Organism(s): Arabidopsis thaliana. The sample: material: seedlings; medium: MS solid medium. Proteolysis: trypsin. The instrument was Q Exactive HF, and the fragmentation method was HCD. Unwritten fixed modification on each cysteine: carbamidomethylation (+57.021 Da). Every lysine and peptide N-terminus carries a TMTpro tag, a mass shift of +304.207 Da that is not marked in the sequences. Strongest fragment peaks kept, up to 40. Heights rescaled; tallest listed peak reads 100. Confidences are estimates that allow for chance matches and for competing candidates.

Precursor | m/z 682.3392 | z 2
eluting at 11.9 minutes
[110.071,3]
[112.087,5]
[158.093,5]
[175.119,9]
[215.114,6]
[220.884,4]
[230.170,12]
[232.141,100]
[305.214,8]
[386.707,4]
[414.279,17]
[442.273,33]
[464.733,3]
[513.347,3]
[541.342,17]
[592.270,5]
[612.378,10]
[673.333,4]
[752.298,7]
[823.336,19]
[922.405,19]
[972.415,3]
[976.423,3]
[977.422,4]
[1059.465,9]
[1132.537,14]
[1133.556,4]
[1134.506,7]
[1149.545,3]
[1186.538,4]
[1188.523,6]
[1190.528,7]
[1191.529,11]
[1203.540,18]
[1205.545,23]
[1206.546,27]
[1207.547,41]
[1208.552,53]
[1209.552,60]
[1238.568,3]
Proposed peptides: {"HVACSSADGR": "very high, 99%"}
Modifications: only the fixed ones
Molecular formula: C48[13C]7H91N17[15N]2O19S
Mass error: +0.3 ppm
Intensity explained: 48%
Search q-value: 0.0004
Neutral mass: 1362.664 Da
Stretches of unproven order: S5-D8
Peak labels: [(110.071, "immonium H"), (112.087, "immonium R-NH3"), (158.093, "y1-NH3"), (175.119, "y1"), (215.114, "y2-NH3"), (232.141, "y2"), (305.214, "intact tag"), (414.279, "a1"), (442.273, "b1"), (464.733, "b6-H2O 2+"), (513.347, "a2"), (541.342, "b2"), (592.270, "y6"), (612.378, "b3"), (673.333, "prec-H2O 2+"), (752.298, "y7"), (823.336, "y8"), (922.405, "y9"), (1132.537, "b8")]